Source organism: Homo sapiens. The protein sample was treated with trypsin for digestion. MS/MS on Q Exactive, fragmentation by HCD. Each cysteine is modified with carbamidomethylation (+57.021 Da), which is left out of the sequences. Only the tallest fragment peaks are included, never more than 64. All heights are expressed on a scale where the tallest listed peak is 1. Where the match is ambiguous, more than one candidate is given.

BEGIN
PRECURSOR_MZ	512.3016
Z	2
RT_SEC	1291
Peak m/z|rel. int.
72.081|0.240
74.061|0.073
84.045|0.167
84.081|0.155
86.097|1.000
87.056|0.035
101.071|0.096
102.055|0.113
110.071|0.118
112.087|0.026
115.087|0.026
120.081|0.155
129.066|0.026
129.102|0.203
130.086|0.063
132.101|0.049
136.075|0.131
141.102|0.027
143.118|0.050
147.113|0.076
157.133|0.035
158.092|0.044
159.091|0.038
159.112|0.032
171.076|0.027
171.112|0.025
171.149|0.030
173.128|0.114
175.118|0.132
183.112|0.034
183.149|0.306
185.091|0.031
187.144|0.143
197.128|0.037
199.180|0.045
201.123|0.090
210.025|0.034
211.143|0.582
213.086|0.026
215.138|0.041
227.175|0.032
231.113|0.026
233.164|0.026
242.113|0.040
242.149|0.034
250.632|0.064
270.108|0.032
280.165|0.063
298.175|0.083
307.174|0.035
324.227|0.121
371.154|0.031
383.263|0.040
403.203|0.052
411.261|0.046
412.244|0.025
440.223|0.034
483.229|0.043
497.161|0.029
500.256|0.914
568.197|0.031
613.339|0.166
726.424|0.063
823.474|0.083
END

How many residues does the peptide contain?
A total of 11 residues.

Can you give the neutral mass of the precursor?
Applying (m/z − 1.00728) × 2 yields 1022.589 Da.

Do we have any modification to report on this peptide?
No modification to report.

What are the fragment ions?
86.097 imm. L/I | 112.087 imm. R-17 | 158.092 y1-17 | 173.128 a2 | 175.118 y1 | 183.112 b2-18 | 183.149 PL-28 internal | 185.091 SP internal | 199.180 LL-28 internal | 201.123 b2 | 211.143 PL internal | 227.175 LL internal | 250.632 y6^2 | 280.165 b3-18 | 298.175 b3 | 307.174 y7^2 | 324.227 PLL internal | 383.263 a4 | 403.203 y5 | 411.261 b4 | 412.244 y9^2 | 483.229 y6-17 | 500.256 y6 | 613.339 y7 | 726.424 y8 | 823.474 y9

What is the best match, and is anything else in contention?
LSPLLPGGGGR (confidence 0.99)

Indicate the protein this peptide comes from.
Melanoma inhibitory activity protein 2 (MIA2, Q96PC5), residues 1155 to 1165.

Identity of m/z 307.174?
m/z 307.174: y7^2, the last 7 residues (LPGGGGR), charge 2+.

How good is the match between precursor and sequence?
Error +1.3 ppm vs. calculated m/z 512.3009.

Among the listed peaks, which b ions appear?
b2, b3 and b4.